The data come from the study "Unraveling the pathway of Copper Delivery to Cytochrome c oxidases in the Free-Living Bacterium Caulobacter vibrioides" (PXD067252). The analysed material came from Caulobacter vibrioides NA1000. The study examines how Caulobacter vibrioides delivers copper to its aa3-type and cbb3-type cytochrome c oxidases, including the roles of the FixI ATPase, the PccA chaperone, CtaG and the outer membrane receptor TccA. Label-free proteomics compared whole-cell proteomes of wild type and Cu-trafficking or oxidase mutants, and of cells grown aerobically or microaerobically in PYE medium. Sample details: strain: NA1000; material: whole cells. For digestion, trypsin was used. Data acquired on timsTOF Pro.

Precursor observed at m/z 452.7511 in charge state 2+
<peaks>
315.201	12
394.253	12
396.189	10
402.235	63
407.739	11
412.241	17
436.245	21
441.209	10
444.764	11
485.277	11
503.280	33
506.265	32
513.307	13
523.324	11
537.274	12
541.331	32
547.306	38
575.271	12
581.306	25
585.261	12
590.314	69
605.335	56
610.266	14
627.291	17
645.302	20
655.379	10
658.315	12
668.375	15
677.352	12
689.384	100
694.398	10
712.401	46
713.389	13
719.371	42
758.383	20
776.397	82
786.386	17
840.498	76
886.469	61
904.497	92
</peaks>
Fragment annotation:
- 904.497: prec
- 776.397: y(7)
- 605.335: y(5)
- 712.401: y(7)-64
- 719.371: y(6)
- 541.331: y(5)-64
- 581.306: b(6)-64
- 645.302: b(6)
- 758.383: b(7)
- 627.291: b(6)-18
- 655.379: y(6)-64
Suggested sequence: KGNPM[+15.9949]TIK (confidence 0.99)
Formula: C38H69N11O12S
Explained intensity: 37%
Cleavages seen: 5 of 7
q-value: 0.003
Measured neutral mass: 903.488 Da
Order not fixed by the main ion series: P4-T6
Likely also present: SKVSTPASK, 2+, precursor 452.76. Ions: b(3) 315.201, b(4) 402.235, b(5) 503.280, y(6) 590.314, y(7) 689.384